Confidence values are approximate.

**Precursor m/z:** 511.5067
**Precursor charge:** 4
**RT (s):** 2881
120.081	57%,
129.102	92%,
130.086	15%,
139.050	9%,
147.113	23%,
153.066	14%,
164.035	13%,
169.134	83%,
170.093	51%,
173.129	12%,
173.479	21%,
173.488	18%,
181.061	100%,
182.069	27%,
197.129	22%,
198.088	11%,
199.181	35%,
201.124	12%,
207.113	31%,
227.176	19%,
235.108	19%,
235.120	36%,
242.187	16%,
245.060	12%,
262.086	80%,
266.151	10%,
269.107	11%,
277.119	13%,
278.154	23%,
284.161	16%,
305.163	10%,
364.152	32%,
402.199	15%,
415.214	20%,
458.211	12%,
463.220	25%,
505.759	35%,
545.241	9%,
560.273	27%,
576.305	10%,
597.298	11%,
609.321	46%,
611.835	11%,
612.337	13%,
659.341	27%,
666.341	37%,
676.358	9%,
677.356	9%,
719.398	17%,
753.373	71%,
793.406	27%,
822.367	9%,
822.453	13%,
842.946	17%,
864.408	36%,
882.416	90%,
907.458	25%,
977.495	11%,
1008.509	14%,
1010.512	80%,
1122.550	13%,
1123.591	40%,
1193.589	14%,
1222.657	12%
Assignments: 147.11 (y1 +K); 278.15 (y2 +M); 415.21 (y3 +H); 609.32 (y5 +PP); 305.16 (y5++); 666.34 (y6 +G); 753.37 (y7 +S); 882.42 (y8 +E); 1010.51 (y9 +K); 505.76 (y9++); 1123.59 (y10 +I); 1222.66 (y11 +V); 611.84 (y11++); 676.36 (y12++ +E); 793.41 (y14++ +SF); 842.95 (y15++ +V); 262.09 (b2 +NM(+15.99)); 458.21 (b4 +PV); 545.24 (b5 +S); 129.10 (y1-H2O); 130.09 (y1-NH3); 864.41 (y8-H2O); 198.09 (b2-CH4SO); 245.06 (b2-NH3); 169.13 (int PV-CO); 197.13 (int PV); 207.11 (int SF-CO); 235.11 (int SF); 235.12 (int PH); 242.19 (int IK); 266.15 (int PVS-H2O); 269.11 (int HM); 277.12 (int FE); 284.16 (int PVS); 364.15 (int SFE); 402.20 (int KESG); 463.22 (int VSFE); 560.27 (int PVSFE); 659.34 (int PVSFEV); 120.08 (immonium F); 612.34 (y11++ isotope)
Suggested sequence: NM(+15.99)PVSFEVIKESGPPHMK
Chance of being right: 0.99
PTMs: oxidation on M2 | Calculated monoisotopic mass: 2041.9965 Da

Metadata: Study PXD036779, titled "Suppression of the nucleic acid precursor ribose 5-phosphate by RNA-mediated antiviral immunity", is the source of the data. The sample material stems from Homo sapiens. Sample details: strain: HEK293 (PKR suppressed); material: cells; time: 48 h after transfection; extract: GFP-Trap pull-down, tryptic digest. Proteins were proteolysed with trypsin. The experiment used Orbitrap Fusion as its mass spectrometer.